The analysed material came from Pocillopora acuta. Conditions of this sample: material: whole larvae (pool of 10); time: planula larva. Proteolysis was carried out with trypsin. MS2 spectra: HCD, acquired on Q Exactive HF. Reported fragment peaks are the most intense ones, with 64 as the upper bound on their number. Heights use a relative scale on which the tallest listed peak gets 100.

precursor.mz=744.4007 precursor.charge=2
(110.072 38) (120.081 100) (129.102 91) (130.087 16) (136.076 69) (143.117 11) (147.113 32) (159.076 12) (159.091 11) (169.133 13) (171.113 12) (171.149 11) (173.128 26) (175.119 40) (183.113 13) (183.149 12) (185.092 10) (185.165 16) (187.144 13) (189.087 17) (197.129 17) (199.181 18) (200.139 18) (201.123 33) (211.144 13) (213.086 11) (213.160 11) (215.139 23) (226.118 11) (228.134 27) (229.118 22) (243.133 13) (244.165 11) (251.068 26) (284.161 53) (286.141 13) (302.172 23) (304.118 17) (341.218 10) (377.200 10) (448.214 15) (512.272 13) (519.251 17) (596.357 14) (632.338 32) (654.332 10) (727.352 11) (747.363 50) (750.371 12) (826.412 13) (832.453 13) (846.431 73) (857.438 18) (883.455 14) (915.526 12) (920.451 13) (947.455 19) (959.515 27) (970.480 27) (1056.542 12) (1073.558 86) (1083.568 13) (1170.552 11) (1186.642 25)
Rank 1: TSLINLVDLAGSER (fairly confident, 90%)
PTMs: none
Elemental formula: C63H110N18O23
Calculated mass: 1486.7991 Da
Backbone bonds with an ion: 10 of 13
Measured neutral mass: 1486.787 Da
Residues the ladder does not order: T1-S2, G11-E13
Ion assignments:
175.119,y1 +R
448.214,y4 +GSE
519.251,y5 +A
632.338,y6 +L
747.363,y7 +D
846.431,y8 +V
959.515,y9 +L
1073.558,y10 +N
1186.642,y11 +I
189.087,b2 +TS
302.172,b3 +L
284.161,b3-H2O
512.272,b5-NH3
341.218,internal LIN